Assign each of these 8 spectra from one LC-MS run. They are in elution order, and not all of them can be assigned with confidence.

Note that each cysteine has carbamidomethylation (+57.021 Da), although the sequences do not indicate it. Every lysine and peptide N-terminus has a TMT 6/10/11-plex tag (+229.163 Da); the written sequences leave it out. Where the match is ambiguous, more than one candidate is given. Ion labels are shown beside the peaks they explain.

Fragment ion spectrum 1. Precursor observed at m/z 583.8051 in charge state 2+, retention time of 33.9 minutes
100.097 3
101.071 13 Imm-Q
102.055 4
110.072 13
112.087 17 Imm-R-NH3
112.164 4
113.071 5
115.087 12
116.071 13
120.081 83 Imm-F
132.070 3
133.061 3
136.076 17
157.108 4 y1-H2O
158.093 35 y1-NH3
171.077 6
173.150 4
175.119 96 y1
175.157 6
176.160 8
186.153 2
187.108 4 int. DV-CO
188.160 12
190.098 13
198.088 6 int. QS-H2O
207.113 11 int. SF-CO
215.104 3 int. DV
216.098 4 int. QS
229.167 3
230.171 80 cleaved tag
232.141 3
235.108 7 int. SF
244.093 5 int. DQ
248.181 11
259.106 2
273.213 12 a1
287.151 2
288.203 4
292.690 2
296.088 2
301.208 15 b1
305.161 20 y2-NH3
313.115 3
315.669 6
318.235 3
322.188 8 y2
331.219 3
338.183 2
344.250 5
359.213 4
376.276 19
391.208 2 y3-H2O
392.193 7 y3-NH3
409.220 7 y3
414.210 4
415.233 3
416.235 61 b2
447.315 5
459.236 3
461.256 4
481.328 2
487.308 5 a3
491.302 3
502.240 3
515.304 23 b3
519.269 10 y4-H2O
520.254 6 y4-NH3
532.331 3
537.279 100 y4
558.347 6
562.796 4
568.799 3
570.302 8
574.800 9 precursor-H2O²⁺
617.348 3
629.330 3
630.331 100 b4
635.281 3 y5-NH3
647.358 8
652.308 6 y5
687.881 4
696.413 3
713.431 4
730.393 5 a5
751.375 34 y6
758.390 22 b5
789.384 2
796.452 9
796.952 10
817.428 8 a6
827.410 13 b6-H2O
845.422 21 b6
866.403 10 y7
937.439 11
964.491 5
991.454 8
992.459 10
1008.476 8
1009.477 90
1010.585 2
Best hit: ADVDQSFR - almost certain
Monoisotopic mass: 1165.5930 Da; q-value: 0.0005

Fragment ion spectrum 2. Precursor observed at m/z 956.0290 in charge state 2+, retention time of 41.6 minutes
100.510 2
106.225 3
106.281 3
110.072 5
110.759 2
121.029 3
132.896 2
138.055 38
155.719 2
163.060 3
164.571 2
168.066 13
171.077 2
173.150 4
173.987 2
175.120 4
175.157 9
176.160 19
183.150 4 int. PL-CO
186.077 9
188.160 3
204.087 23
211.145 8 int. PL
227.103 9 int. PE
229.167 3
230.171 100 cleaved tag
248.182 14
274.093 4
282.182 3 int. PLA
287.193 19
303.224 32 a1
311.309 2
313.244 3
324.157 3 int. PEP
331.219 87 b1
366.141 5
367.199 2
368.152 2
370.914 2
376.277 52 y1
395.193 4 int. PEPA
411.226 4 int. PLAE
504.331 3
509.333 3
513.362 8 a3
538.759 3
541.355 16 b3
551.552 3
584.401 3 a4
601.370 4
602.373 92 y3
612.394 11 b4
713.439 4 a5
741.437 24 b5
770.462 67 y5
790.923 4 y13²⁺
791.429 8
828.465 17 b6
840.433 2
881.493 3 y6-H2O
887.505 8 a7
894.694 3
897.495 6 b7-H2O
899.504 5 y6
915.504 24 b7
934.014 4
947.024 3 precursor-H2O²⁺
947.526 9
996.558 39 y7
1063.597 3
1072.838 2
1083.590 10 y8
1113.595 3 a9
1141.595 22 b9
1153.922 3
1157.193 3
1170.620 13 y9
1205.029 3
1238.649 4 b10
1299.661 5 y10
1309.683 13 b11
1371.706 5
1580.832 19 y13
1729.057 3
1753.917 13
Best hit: TPLAESSPEPAPEK - almost certain
Monoisotopic mass: 1910.0403 Da; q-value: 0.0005

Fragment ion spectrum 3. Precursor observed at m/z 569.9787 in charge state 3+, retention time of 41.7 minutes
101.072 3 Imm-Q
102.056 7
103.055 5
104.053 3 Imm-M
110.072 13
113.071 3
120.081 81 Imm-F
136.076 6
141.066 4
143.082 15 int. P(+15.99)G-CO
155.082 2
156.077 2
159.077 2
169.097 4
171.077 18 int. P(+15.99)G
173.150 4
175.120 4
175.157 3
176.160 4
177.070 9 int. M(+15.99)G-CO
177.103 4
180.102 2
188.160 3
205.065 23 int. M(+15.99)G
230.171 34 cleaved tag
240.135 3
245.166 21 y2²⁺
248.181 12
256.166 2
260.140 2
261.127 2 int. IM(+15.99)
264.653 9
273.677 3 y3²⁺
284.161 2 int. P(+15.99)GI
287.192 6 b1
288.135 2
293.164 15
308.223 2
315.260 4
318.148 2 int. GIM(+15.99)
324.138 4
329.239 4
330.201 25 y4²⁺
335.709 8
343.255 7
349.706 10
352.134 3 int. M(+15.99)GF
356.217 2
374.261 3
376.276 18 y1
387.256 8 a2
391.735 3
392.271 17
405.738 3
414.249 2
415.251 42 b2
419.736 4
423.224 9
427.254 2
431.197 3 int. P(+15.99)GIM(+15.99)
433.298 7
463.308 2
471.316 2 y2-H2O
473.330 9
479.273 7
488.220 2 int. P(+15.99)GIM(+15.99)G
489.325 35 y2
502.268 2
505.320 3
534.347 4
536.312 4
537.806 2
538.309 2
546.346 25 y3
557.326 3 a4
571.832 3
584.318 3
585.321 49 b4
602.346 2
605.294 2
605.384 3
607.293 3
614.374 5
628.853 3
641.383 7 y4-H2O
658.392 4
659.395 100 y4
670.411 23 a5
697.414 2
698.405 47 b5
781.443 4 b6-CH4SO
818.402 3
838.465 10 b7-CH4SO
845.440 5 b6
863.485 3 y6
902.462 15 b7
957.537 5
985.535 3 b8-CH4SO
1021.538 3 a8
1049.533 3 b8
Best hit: GQP(+15.99)GIM(+15.99)GFP(+15.99)GP(+15.99)K - more likely than not

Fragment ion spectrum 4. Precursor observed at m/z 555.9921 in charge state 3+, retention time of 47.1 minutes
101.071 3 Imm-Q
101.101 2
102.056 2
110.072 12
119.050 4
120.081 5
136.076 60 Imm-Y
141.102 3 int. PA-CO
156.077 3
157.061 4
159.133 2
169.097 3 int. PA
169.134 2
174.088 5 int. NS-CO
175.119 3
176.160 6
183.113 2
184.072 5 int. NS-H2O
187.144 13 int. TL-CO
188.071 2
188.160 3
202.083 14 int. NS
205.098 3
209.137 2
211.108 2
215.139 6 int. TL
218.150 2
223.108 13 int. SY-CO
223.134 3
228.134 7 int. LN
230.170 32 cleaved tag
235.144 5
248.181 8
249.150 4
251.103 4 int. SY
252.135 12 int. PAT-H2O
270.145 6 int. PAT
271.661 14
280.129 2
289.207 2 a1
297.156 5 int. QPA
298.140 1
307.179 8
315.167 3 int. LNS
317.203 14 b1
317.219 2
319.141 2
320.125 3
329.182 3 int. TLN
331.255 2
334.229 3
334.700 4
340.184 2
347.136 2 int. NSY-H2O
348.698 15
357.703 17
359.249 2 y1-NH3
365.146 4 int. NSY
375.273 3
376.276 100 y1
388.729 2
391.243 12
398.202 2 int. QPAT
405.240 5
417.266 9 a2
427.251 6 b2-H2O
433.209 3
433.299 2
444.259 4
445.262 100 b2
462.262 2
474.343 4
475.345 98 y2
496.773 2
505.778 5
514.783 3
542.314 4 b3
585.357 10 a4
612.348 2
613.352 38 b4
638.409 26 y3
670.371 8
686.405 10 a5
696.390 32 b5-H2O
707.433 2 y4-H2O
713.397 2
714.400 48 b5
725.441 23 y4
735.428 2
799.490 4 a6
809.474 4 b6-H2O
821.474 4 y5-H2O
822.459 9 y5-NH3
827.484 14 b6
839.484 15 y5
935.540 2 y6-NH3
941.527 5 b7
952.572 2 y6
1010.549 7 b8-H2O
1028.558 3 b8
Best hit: SQPATLNSYVK - almost certain
Monoisotopic mass: 1664.9503 Da; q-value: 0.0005

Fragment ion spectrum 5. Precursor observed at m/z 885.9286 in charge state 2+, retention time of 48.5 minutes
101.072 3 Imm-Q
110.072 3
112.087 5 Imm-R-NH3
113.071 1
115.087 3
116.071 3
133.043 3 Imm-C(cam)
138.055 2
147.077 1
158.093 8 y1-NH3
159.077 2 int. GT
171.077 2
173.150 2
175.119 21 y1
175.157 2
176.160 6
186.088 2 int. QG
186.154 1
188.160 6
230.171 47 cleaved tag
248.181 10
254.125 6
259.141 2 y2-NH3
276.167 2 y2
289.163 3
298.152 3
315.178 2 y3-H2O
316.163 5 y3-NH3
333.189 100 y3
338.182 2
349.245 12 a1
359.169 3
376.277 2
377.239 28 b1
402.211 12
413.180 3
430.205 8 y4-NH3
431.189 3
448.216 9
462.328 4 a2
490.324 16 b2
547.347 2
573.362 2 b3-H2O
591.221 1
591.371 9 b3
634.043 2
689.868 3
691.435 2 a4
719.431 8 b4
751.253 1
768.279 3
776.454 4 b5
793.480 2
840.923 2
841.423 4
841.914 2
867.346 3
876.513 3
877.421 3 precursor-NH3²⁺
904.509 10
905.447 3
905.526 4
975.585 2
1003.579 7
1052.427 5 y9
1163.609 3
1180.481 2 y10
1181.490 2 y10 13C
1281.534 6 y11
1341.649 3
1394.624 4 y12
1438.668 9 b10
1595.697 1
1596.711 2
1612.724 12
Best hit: FLTQGEVCCNGTR - almost certain
Monoisotopic mass: 1769.8392 Da; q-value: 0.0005

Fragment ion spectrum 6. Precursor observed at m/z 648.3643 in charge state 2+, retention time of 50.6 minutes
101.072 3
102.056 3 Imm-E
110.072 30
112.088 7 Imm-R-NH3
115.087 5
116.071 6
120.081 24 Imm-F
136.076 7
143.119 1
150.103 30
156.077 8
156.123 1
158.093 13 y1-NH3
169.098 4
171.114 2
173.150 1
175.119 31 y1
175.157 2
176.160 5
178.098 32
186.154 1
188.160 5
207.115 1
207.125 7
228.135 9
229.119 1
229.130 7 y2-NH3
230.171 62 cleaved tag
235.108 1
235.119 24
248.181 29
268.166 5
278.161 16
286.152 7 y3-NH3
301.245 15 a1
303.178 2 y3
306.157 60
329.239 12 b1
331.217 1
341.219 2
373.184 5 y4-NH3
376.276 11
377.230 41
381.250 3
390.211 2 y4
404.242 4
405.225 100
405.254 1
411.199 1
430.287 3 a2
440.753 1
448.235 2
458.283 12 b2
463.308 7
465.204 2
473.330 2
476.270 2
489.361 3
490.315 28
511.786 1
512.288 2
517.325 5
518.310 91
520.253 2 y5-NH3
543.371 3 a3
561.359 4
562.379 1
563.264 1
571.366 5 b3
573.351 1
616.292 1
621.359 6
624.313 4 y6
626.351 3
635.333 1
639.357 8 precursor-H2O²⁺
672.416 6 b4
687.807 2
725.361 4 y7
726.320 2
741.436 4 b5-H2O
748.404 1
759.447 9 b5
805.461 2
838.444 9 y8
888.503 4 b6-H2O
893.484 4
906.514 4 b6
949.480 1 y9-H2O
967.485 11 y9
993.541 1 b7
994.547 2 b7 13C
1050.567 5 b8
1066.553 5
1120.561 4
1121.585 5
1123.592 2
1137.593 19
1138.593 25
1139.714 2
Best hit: VELTSFSGAR - almost certain
Monoisotopic mass: 1294.7084 Da; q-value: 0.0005

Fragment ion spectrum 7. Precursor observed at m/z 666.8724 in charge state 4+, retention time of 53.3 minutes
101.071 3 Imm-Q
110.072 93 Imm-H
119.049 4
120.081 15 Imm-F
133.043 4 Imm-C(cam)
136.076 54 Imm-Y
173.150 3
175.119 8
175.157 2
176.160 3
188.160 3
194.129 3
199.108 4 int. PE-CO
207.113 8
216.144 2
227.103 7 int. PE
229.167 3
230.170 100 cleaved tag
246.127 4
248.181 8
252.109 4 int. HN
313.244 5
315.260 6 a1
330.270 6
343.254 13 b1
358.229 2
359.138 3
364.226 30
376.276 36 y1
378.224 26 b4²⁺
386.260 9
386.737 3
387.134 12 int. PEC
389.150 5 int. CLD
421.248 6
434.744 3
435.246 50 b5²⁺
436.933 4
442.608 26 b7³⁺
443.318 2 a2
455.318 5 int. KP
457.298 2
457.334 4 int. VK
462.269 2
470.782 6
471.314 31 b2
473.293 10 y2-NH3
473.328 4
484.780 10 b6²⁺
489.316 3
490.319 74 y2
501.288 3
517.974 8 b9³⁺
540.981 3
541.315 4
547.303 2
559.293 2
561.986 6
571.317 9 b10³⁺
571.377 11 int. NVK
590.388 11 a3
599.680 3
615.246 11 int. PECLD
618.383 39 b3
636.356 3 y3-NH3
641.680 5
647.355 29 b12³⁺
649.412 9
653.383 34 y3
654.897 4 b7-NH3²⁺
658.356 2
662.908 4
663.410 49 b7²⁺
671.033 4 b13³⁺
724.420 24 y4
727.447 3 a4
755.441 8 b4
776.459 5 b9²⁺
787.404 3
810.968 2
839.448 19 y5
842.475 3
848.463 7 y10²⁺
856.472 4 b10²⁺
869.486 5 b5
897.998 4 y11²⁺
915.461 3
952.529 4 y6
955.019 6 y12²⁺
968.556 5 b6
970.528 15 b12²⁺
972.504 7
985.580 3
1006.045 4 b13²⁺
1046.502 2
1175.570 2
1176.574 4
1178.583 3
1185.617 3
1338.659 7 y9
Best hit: IQFHNVKPECLDAYNK with an M+1 precursor - almost certain
Monoisotopic mass: 2662.4510 Da; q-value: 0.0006

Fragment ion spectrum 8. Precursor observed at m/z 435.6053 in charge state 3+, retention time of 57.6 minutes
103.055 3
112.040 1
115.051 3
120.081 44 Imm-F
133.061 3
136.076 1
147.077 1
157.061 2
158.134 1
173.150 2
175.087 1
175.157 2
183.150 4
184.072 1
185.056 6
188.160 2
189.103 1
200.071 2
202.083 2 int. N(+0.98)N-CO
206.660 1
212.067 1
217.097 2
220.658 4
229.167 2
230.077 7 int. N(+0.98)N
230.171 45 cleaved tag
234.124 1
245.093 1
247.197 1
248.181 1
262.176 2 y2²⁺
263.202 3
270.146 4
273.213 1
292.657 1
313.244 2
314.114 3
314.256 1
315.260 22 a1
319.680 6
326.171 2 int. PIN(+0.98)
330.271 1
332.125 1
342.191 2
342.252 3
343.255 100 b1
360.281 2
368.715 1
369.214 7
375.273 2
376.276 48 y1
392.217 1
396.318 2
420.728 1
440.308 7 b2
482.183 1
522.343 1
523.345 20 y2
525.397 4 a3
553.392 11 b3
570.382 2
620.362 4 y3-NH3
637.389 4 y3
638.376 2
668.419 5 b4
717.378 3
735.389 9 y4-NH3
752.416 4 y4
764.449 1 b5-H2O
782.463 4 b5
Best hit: IPIN(+0.98)NFK - almost certain
Monoisotopic mass: 1303.7906 Da; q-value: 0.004

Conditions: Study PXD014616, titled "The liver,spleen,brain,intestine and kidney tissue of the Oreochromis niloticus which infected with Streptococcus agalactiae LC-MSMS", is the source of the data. Sample source (organism): Oreochromis niloticus niloticus. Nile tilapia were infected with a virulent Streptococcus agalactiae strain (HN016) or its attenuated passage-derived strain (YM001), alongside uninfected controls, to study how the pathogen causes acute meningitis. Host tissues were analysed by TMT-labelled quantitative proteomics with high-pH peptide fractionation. Sample conditions: fraction: 5. The proteins underwent trypsin digestion. Instrument: Q Exactive, HCD.